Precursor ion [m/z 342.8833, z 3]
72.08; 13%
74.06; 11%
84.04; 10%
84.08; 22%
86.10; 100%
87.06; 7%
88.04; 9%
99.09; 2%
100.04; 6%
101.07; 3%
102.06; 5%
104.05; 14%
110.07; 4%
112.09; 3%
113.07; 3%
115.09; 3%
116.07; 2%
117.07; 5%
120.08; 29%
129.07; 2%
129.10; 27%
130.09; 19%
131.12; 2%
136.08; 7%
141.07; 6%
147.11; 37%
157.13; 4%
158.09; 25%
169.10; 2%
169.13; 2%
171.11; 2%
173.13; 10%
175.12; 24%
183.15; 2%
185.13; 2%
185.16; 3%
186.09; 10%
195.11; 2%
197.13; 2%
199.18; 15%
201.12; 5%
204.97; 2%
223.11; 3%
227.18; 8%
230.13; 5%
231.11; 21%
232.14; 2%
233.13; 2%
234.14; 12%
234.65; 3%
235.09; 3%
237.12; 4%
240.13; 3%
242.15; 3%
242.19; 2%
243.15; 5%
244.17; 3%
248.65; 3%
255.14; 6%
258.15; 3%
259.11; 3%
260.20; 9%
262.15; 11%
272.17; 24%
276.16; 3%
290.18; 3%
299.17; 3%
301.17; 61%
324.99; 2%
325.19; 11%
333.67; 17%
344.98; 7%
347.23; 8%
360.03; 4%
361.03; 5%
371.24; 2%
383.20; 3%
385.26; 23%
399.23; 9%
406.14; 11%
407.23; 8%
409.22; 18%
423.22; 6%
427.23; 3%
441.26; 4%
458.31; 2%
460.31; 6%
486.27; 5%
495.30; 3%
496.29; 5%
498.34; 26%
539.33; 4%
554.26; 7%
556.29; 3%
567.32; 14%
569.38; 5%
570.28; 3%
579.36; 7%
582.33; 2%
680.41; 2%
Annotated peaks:
| m/z | ion |
|---|---|
| 74.06 | y1++ |
| 84.04 | imm E-H2O |
| 84.08 | imm K-NH3 |
| 86.10 | imm L/I |
| 102.06 | imm E |
| 112.09 | imm R-NH3 |
| 129.10 | y1-H2O |
| 130.09 | y1-NH3 |
| 147.11 | y1 |
| 234.14 | y2 |
| 240.13 | b4-NH3++ |
| 248.65 | b4++ |
| 347.23 | y3 |
| 371.24 | a3 |
| 383.20 | int(REP) |
| 399.23 | b3 |
| 460.31 | y4 |
| 496.29 | b4 |
| 539.33 | a5 |
| 567.32 | b5 |
| 680.41 | b6 |
Possible peptides:
1) IREPALLSK, confident, 99%
Monoisotopic mass: 1025.6233 Da | Mass error: +4.6 ppm | Intensity explained: 33% | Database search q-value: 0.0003 | Organism: Homo sapiens | Residues the ladder does not order: I1-E3

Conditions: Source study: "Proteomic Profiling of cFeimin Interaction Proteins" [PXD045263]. Derived from Homo sapiens. Sample conditions: strain: HSkMC; material: skeletal muscle cells; genotype: overexpression of Flag-tagged cFeimin; treatment: adenoviral infection; bait Flag-cFeimin; time: 48 h differentiation; extract: anti-Flag (DYKDDDK) agarose pull-down; fraction: gel region 75-150 kDa. Protease: trypsin. The measurements used Orbitrap Fusion as the mass spectrometer and HCD for fragmentation.